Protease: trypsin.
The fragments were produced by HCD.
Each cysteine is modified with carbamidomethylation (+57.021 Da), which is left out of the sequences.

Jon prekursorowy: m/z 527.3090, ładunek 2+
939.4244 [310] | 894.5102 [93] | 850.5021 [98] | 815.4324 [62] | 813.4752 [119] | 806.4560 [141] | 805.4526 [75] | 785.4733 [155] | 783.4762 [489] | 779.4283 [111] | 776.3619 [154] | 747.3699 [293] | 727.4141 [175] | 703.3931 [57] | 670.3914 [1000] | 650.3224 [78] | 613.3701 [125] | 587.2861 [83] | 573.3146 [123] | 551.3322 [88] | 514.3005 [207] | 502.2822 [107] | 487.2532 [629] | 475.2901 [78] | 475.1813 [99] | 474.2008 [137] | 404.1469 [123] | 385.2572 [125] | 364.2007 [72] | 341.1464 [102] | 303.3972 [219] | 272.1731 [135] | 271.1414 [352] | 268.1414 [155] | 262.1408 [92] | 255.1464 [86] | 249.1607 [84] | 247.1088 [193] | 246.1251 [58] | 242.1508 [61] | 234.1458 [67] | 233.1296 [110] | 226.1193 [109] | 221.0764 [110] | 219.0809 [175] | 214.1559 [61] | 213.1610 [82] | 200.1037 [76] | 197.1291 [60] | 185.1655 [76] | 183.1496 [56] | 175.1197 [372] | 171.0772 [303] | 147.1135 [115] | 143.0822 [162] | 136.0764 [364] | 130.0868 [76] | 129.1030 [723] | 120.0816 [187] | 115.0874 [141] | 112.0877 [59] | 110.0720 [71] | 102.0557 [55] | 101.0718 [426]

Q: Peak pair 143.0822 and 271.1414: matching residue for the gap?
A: The gap is 128.0592, which matches glutamine (Q), residue mass 128.0586.

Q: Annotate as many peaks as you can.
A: [(175.1197, "y(1)"), (272.1731, "y(2)"), (385.2572, "y(3)"), (514.3005, "y(4)"), (613.3701, "y(5)"), (670.3914, "y(6)"), (783.4762, "y(7)"), (143.0822, "b(2)"), (271.1414, "b(3)"), (255.1464, "y(2)-NH3"), (894.5102, "y(8)-NH3"), (115.0874, "a(2)"), (101.0718, "imm. Q"), (102.0557, "imm. E"), (112.0877, "imm. R-NH3")]

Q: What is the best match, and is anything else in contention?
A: AAQIGVEIPR, probability 99%

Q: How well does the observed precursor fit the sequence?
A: The calculated m/z equals 527.3062; accordingly, the error equals +5.3 ppm.

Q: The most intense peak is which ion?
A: m/z 670.3914 is labelled y(6), which refers to the last 6 residues (GVEIPR), charge 1+.